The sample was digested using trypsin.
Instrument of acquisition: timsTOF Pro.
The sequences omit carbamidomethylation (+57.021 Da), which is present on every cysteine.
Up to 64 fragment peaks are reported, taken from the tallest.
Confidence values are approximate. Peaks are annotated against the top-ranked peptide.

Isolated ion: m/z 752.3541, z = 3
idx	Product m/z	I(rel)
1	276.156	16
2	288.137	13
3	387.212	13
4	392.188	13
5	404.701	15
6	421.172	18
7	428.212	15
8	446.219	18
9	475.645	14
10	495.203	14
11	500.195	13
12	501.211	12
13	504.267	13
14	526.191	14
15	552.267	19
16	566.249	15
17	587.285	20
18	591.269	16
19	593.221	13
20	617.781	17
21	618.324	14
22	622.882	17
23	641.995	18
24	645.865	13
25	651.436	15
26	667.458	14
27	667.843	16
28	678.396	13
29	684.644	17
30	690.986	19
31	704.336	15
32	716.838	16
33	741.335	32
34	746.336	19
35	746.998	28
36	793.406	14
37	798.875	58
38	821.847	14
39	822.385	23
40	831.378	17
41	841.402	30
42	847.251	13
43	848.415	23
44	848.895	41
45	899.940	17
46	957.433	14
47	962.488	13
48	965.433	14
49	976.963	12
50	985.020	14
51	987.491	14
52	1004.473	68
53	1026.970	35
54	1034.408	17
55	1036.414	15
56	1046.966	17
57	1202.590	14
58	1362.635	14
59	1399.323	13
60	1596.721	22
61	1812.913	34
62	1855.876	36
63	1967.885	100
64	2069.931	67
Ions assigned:
276.156: y2
288.137: b2
501.211: int(YHEA)
504.267: y4
552.267: y9 2+
704.336: y6
716.838: y12-NH3 2+
746.336: parent-H2O 3+
798.875: y13 2+
841.402: y7
848.415: y14 2+
1004.473: y8
1036.414: b9-NH3
1202.590: y10
1362.635: y11
1596.721: y13
1967.885: y17
First choice: WTNGTVFSCVVYHEAIDEK (very high, 99%)
Monoisotopic mass: 2254.0365 Da
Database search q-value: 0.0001
Observed mass: 2254.040 Da
Order not fixed by the main ion series: W1-T2, N3-T5, F7-S8, E14-A15, I16-D17, E18-K19